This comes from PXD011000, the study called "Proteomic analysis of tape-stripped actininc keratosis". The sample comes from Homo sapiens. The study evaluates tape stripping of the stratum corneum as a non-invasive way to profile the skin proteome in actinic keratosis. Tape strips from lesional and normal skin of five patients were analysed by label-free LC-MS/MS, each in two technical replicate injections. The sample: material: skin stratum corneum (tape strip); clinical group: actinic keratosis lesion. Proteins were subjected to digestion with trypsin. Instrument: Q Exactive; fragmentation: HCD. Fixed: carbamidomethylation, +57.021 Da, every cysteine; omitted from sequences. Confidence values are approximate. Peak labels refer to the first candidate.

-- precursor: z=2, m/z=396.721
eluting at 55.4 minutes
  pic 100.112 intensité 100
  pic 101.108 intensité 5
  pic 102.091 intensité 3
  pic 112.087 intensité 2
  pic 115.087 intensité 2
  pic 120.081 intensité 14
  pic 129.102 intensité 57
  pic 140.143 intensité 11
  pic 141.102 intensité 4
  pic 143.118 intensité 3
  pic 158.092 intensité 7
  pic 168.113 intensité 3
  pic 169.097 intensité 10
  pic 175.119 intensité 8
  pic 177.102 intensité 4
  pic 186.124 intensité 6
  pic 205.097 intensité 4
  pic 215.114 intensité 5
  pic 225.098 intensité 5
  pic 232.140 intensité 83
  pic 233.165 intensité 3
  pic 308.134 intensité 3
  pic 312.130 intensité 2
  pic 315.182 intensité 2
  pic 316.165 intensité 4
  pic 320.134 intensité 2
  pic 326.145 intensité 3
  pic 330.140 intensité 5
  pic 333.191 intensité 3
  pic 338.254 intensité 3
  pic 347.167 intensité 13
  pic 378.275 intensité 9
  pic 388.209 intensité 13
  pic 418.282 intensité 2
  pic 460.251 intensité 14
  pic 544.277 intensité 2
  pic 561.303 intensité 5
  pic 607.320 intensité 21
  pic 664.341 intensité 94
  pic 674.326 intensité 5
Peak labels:
mz,ion
175.12,y1
232.14,y2
347.17,y3
460.25,y4
607.32,y5
664.34,y6
186.12,b2
333.19,b3
561.30,b5
158.09,y1-17
215.11,y2-17
330.14,y3-17
168.11,b2-18
169.10,b2-17
315.18,b3-18
316.17,b3-17
544.28,b5-17
101.11,a1
388.21,precursor-17^2
177.10,int GF-28
205.10,int GF
112.09,Imm-R-17
120.08,Imm-F
Best candidate: KGFIDGR
Confidence: 99%
Modified residues: none | Molecular formula: C35H57N11O10 | Cleavages seen: 6 of 6 | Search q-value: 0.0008 | Protein's organism: Homo sapiens | Precursor neutral mass: 791.427 Da | Order not fixed by the main ion series: none